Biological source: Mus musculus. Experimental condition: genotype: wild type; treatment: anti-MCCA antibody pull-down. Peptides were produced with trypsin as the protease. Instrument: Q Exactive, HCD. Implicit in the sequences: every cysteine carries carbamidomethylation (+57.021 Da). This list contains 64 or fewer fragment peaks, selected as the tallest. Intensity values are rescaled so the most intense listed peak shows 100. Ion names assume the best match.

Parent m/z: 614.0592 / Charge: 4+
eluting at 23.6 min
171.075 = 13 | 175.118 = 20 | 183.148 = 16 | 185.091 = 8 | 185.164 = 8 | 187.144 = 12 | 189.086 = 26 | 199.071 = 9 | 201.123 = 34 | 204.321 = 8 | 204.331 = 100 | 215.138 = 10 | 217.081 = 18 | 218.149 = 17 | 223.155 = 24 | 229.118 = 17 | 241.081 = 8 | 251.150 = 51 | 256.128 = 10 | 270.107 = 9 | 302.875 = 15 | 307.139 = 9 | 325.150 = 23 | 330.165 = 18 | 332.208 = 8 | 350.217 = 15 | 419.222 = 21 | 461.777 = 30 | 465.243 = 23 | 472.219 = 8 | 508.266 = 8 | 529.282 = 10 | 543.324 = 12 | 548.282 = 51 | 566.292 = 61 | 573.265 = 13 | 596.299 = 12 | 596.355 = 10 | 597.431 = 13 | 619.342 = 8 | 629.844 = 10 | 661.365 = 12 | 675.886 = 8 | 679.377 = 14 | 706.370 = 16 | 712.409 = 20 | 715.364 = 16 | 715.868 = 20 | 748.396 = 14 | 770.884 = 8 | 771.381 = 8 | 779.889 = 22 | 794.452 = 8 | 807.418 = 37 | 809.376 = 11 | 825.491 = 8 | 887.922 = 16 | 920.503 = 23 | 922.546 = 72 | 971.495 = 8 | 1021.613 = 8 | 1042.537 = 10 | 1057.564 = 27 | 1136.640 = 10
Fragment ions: y2 (218.149) | y4 (419.222) | y6 (619.342) | y7 (706.370) | y8 (807.418) | y9 (920.503) | y10 (1057.564) | y10^2+ (529.282) | y14^2+ (715.364) | y15^2+ (779.889) | y17^2+ (887.922) | b2 (251.150) | b3 (350.217) | b4 (465.243) | b5 (566.292) | b6 (679.377) | y2-NH3 (201.123) | y15-H2O^2+ (770.884) | y15-NH3^2+ (771.381) | b3-H2O (332.208) | b5-H2O (548.282) | b6-H2O (661.365) | b7-H2O (748.396) | a2 (223.155) | internal-TS-H2O (171.075) | internal-TI-CO (187.144) | internal-TS (189.086) | internal-DT-H2O (199.071) | internal-TI (215.138) | internal-DT (217.081) | internal-DTI (330.165) | y14^2+ iso1 (715.868)
Ranking:
  HLVDTISEEGDTVHLTSSISNAK (prob. 99%)
Elemental formula: C103H169N29O40
Calculated monoisotopic mass: 2452.2082 Da
Error: -0.2 ppm
Intensity explained: 56%
Backbone bonds with an ion: 14 of 22
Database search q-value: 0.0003
Species: Mus musculus
Measured neutral mass: 2452.208 Da